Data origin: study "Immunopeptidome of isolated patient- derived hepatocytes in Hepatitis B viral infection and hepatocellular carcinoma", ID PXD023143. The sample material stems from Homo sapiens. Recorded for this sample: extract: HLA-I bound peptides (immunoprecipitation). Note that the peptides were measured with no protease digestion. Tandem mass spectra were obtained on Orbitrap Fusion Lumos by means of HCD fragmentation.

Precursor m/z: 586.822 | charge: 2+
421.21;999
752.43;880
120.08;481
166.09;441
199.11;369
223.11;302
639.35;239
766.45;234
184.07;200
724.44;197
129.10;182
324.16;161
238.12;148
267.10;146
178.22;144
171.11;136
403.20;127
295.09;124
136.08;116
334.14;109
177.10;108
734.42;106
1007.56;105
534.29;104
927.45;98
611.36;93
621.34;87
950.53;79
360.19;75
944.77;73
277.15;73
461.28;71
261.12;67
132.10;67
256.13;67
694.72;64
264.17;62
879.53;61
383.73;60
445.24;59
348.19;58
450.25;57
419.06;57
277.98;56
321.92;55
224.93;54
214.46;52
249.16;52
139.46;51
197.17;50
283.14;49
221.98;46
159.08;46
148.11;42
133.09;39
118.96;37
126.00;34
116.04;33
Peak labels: immonium F = 120.08, immonium Y = 136.08, int. TG = 159.08, y1+ = 166.09, int. PT-CO = 171.11, int. PT = 199.11, y2+ = 223.11, int. PTG-H2O = 238.12, int. PTG = 256.13, a2+ = 264.17, y3+ = 324.16, int. FSL = 348.19, y4-H2O+ = 403.20, y4+ = 421.21, int. FSLI = 461.28, y5+ = 534.29, a5+ = 611.36, b5-H2O+ = 621.34, b5+ = 639.35, a6+ = 724.44, b6-H2O+ = 734.42, b6+ = 752.43, b8+ = 950.53, b9+ = 1007.56
Peptide candidates:
* KYFSLIPTGF (confident, 99%)
Elemental formula: C59H85N11O14 | Calculated mass: 1171.6277 Da | Explained intensity: 67% | Bond coverage: 5 of 9 | Species: Homo sapiens | Neutral mass: 1171.629 Da | Stretches of unproven order: K1-L5